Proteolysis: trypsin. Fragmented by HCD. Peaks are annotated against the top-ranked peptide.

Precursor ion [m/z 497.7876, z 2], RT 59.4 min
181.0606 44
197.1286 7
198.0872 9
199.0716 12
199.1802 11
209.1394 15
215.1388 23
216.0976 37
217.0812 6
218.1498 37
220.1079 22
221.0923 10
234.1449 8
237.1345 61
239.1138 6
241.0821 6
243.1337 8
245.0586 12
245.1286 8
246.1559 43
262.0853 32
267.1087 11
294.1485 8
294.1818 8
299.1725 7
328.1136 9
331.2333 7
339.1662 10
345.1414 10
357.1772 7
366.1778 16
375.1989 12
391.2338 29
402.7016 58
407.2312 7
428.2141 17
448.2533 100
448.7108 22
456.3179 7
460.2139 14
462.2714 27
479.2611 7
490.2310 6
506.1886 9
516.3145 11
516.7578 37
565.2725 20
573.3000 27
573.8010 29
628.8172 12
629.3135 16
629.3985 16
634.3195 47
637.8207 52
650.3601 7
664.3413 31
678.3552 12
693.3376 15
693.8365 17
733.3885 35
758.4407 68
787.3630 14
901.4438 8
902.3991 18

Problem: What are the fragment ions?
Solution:
218.15 → y2+ +AK
331.23 → y3+ +I
516.31 → y5+ +NA
629.40 → y6+ +L
758.44 → y7+ +E
448.25 → y8++ +H
237.13 → b2+ +VH
366.18 → b3+ +E
479.26 → b4+ +L
664.34 → b6+ +NA
209.14 → a2+
299.17 → int LNA
339.17 → int ELN-H2O
357.18 → int ELN
428.21 → int ELNA

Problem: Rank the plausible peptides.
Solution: VHELNAIAK (prob. 99%)
Another precursor seems to contribute: NM[Oxidation]VGDAPFK (2+, m/z 497.74): b2+ 262.09, y2+ 294.18, y3+ 391.23, y4+ 462.27, y6+ 634.32, y7+ 733.39